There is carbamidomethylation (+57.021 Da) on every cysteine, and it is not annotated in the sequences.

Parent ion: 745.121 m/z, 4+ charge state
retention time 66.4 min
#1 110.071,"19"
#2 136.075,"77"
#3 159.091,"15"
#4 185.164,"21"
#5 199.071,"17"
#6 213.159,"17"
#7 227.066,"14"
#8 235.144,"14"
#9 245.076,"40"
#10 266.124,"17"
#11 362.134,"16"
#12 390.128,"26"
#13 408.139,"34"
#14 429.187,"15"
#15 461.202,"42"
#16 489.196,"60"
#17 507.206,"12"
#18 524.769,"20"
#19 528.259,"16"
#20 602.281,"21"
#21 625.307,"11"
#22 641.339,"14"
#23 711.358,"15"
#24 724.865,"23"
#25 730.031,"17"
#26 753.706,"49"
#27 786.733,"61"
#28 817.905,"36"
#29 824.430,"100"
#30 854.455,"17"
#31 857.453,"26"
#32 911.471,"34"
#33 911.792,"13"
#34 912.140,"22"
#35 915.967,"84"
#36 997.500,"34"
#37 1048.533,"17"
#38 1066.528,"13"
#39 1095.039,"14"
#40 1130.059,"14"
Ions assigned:
854.455 → y7
911.471 → y8
1048.533 → y9
524.769 → y9++
724.865 → y13++
817.905 → y14++
915.967 → y16++
997.500 → y17++
730.031 → y19+++
1130.059 → y20++
753.706 → y20+++
786.733 → y21+++
824.430 → y22+++
857.453 → y23+++
911.792 → y24+++
245.076 → b2
408.139 → b3
507.206 → b4
227.066 → b2-H2O
390.128 → b3-H2O
489.196 → b4-H2O
602.281 → b5-H2O
185.164 → VL-CO internal
213.159 → VL internal
266.124 → AGH internal
429.187 → AGHY internal
110.071 → H immonium
136.075 → Y immonium
159.091 → W immonium
Best match: EDYVLVAGHYPVWSIAEHGPTHCLVK
Chance of being right: 99%
Competing matches: none found
Mods: only the fixed ones | Elemental formula: C137H201N35O38S | Intensity explained: 83% | Cleavages seen: 13 of 25 | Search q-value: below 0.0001 | Neutral mass: 2976.455 Da

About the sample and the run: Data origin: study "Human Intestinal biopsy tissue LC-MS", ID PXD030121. The specimen is from Homo sapiens. Sample details: material: colon biopsy tissue; clinical group: severe ulcerative colitis; treatment: none (no infliximab history). Digestion: trypsin. Measured on Orbitrap Exploris 480 (HCD).